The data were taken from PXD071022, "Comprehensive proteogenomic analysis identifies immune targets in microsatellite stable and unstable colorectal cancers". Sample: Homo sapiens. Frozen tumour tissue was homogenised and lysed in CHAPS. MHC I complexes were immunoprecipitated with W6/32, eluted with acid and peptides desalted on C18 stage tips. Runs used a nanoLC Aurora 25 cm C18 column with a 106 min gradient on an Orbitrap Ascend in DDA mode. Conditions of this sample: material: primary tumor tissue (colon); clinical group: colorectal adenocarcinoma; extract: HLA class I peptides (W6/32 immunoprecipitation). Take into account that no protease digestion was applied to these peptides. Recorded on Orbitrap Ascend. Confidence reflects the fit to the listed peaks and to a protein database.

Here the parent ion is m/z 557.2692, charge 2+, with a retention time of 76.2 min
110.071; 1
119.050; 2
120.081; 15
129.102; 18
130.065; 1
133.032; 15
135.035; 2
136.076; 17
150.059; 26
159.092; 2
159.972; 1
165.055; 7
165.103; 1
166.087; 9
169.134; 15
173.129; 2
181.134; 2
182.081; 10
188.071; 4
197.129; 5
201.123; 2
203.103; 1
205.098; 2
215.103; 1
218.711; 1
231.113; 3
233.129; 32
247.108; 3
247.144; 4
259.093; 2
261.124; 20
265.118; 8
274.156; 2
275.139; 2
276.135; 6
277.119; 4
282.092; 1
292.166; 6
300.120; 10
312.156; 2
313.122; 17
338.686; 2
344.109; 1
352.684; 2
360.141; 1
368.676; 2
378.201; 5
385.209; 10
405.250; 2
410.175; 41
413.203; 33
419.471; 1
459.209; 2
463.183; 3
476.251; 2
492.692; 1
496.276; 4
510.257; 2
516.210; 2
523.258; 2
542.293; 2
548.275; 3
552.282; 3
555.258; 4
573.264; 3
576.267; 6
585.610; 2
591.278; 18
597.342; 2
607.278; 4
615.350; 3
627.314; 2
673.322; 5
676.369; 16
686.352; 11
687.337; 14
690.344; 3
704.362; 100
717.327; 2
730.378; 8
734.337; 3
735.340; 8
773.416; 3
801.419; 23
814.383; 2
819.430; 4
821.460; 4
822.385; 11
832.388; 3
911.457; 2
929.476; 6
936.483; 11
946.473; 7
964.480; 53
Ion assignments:
b6	704.36
b8	964.48
y3	410.18
internal PSDL	413.20
internal YP-CO	233.13
y1	150.06
b7	801.42
internal YP	261.12
b5	591.28
y2	313.12
Y immonium	136.08
a6	676.37
b6-NH3	687.34
a8	936.48
b6-H2O	686.35
internal PSD	300.12
b8-H2O	946.47
b2	292.17
internal PSDLPY	673.32
b5-H2O	573.26
internal YPSD	463.18
a7	773.42
internal PSDLP	510.26
y4	523.26
b4	476.25
b6 2+	352.68
b2-NH3	275.14
b2-H2O	274.16
Match: KYPSDLPYM
Match probability: 0.99
Chemical formula: C52H76N10O15S | Calculated mass: 1112.5212 Da | Error: +2.3 ppm | Matched intensity: 64% | Protein: Transcriptional regulator ERG (ERG, P11308) | Taxon: Homo sapiens